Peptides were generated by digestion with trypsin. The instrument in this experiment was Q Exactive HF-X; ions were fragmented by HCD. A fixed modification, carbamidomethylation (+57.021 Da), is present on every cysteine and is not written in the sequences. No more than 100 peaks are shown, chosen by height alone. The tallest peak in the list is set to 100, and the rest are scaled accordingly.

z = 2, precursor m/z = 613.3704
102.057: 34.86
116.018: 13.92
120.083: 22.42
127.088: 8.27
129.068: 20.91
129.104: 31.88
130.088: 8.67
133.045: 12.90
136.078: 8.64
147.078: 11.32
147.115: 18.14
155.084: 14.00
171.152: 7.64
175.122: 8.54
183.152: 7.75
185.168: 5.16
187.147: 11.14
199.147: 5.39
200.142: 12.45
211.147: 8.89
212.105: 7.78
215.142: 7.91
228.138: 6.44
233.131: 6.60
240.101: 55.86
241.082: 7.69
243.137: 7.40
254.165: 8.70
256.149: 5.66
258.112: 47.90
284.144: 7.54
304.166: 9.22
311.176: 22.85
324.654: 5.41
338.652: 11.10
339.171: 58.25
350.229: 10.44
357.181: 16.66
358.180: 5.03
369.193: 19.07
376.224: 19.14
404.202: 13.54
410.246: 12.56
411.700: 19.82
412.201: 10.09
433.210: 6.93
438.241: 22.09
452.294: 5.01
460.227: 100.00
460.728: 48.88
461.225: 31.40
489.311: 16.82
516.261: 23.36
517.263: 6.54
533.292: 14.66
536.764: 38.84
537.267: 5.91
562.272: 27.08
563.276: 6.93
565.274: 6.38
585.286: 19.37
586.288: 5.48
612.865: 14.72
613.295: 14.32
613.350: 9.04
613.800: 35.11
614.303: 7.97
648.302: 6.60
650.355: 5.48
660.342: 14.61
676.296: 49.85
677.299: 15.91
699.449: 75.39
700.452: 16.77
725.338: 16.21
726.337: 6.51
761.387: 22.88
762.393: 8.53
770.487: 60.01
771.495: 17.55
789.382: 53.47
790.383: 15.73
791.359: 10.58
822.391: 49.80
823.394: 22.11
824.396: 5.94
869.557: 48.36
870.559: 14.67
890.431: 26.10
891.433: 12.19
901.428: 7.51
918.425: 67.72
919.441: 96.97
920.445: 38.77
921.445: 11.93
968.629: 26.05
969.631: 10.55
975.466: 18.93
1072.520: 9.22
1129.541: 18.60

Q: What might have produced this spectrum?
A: EQVVAPIIGATK 99%

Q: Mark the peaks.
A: [(102.057, "a(1)"), (129.104, "y(1)-H2O"), (130.088, "y(1)-NH3"), (147.115, "y(1)"), (240.101, "b(2)-H2O"), (241.082, "b(2)-NH3"), (258.112, "b(2)"), (339.171, "b(3)-H2O"), (350.229, "y(7)(2+)"), (357.181, "b(3)"), (376.224, "y(4)"), (438.241, "b(4)-H2O"), (452.294, "int(PIIGA)"), (489.311, "y(5)"), (699.449, "y(7)"), (700.452, "y(7) M+1"), (770.487, "y(8)"), (771.495, "y(8) M+1"), (869.557, "y(9)"), (870.559, "y(9) M+1"), (968.629, "y(10)"), (969.631, "y(10) M+1")]

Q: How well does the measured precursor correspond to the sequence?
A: m/z (calc) = 613.3612; error = +15.0 ppm.

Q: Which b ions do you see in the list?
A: b2 and b3.

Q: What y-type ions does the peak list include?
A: y1, y4, y5, y7, y8, y9 and y10.